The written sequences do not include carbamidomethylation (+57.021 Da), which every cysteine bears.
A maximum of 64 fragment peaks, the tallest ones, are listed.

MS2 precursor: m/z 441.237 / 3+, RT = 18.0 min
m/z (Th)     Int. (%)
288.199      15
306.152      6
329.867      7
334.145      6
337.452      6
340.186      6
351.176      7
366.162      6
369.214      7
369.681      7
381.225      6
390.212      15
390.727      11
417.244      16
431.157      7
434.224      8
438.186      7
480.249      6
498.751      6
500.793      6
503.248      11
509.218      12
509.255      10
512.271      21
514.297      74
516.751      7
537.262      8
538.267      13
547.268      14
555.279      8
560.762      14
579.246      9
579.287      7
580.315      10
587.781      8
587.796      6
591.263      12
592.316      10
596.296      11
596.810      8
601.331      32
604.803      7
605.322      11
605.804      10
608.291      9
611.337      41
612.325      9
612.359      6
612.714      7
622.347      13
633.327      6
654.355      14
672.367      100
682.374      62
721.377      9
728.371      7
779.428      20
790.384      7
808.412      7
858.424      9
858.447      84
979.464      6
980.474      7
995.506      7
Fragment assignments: 672.367 (y6); 858.447 (y7); 514.297 (y4); 601.331 (y5); 417.244 (y3); 288.199 (y2); 654.355 (y6-H2O); 596.296 (y10-NH3 2+); 721.377 (b6); 555.279 (y9 2+); 438.186 (int(NHW)); 808.412 (b7); 351.176 (int(VNH)); 995.506 (y8); 340.186 (int(PEL))
Putative IDs:
1. IVNHWASPELR (confidence 99%)
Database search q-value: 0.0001 | Measured neutral mass: 1320.689 Da | Residues whose order the peaks leave open: I1-V2, L10-R11

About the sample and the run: Taxon: Homo sapiens. The sample: strain: NCI-H295R; treatment: control IgG pull-down; extract: immunoprecipitation. The peptides result from digestion with trypsin. MS/MS acquired on Bruker Daltonics timsTOF series.